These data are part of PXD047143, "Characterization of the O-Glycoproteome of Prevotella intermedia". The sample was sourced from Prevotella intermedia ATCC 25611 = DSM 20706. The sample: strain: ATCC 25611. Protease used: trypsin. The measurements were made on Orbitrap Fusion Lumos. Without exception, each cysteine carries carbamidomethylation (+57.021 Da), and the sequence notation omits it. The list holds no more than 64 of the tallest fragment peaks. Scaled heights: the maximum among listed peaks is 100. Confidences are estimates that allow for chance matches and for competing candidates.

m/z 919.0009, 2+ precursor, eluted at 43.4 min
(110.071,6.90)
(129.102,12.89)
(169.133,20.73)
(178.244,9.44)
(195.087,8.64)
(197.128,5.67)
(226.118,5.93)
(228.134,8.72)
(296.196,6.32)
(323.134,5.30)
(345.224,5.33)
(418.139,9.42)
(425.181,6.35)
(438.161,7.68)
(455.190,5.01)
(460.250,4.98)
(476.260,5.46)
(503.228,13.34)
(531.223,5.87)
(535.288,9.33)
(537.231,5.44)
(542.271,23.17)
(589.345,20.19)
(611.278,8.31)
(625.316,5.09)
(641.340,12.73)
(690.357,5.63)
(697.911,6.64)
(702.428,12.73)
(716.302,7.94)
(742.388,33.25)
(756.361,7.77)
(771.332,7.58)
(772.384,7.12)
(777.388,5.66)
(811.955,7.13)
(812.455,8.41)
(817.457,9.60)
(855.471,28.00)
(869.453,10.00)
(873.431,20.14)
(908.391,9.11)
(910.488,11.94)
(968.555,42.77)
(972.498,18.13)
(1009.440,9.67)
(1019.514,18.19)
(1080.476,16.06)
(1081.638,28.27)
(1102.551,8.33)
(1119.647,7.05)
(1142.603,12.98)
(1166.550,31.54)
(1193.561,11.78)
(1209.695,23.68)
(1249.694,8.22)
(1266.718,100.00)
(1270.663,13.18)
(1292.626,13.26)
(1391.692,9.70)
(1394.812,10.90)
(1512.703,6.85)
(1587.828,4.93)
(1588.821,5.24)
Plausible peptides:
- VDNNKGQILLTVGYRF (99%)
Mods: none | Molecular formula: C83H133N23O24 | Cleavages seen: 10 of 15 | Precursor neutral mass: 1835.987 Da
Marked peaks: 425.181 -> b4-H2O, 542.271 -> y4, 611.278 -> b6-NH3, 641.340 -> y5, 697.911 -> y12 2+, 742.388 -> y6, 756.361 -> b7, 811.955 -> y14 2+, 812.455 -> y14 2+ iso1, 855.471 -> y7, 869.453 -> b8, 910.488 -> prec-NH3 2+, 968.555 -> y8, 1081.638 -> y9, 1209.695 -> y10, 1249.694 -> y11-NH3, 1266.718 -> y11, 1394.812 -> y12
Further peaks fit a co-eluting peptide: HGPIALIDSDM(ox)PVVVIATHNSMYEK/3 at m/z 918.46, with 195.087 -> b2, 476.260 -> b5, 589.345 -> b6, 702.428 -> b7, 771.332 -> y6, 817.457 -> b8, 908.391 -> y7, 1009.440 -> y8, 1019.514 -> b10, 1080.476 -> y9, 1166.550 -> b11, 1193.561 -> y10, 1292.626 -> y11, 1391.692 -> y12, 1587.828 -> y14